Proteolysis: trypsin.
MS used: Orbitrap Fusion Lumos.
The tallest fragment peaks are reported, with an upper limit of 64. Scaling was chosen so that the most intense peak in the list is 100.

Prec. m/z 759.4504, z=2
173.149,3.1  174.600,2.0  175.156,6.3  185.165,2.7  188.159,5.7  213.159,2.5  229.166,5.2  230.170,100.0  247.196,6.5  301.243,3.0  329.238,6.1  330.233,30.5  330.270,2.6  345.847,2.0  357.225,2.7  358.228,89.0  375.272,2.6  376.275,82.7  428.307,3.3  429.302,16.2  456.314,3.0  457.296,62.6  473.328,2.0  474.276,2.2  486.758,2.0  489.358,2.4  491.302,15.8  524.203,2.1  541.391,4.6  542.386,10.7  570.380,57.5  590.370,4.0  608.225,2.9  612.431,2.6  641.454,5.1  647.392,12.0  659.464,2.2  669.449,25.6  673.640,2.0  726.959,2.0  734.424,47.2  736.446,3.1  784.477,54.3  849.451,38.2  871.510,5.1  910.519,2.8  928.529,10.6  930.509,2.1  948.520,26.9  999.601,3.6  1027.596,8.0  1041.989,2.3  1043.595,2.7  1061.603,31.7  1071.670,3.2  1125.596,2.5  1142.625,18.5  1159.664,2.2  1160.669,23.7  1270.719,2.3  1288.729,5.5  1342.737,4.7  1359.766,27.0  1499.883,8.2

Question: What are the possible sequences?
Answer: [TMT6plex]-QVLVDSGVDK[TMT6plex] (99%)

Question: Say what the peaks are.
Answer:
mz,ion
185.165,internal-VL-28
213.159,internal-VL
230.170,tag ion
330.233,a1
358.228,b1
376.275,y1
429.302,a2
457.296,b2
474.276,y2-17
491.302,y2
542.386,a3
570.380,b3
590.370,y3
641.454,a4
647.392,y4
669.449,b4
734.424,y5
784.477,b5
849.451,y6
871.510,b6
910.519,b7-18
928.529,b7
930.509,y7-18
948.520,y7
999.601,a8
1027.596,b8
1043.595,y8-18
1061.603,y8
1125.596,b9-17
1142.625,b9
1160.669,y9

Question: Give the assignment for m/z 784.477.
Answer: It is b5 at m/z 784.477: the first 5 residues (QVLVD), charge 1+.

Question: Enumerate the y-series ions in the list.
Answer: y1, y2, y3, y4, y5, y6, y7, y8 and y9.